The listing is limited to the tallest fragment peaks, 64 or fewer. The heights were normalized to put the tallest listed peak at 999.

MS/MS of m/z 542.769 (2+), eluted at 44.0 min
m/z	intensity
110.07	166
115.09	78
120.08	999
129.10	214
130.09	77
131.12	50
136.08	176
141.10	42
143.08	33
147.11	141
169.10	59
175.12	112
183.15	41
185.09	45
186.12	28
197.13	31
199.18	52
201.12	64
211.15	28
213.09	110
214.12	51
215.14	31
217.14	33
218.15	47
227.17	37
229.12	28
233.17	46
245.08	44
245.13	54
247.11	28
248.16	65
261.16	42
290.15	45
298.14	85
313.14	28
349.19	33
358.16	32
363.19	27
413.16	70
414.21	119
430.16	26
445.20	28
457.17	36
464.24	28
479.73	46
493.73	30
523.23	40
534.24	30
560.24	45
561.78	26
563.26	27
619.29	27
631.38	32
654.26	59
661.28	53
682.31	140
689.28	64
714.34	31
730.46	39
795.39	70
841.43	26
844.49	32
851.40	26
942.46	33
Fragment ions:
147.11,y1 +K
248.16,y2 +T
363.19,y3 +D
464.24,y4 +T
298.14,y5^2+ +M
682.31,y6 +S
795.39,y7 +L
942.46,y8 +F
143.08,b2 +AA
290.15,b3 +F
129.10,y1-18
130.09,y1-17
115.09,a2
201.12,LS internal
120.08,imm(F)
Interpretation: AAFLSMTDTK (99%)
Modifications: none
Elemental formula: C47H77N11O16S
Bonds covered: 8 of 9
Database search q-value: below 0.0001
Organism: Oryctolagus cuniculus
Observed mass: 1083.523 Da
Residues whose order the peaks leave open: none
Likely co-fragmented peptide: FPAEDEFPDLSAHNNHMAK, charge 4, m/z 543.25; its peaks: y2 218.15, b2 245.13, y3 349.19, b5 560.24, b6 689.28, y7 851.40

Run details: Taxonomy: Oryctolagus cuniculus. Conditions of this sample: material: brain-derived extracellular vesicles. The digesting enzyme was trypsin. Acquired on Orbitrap Exploris 240.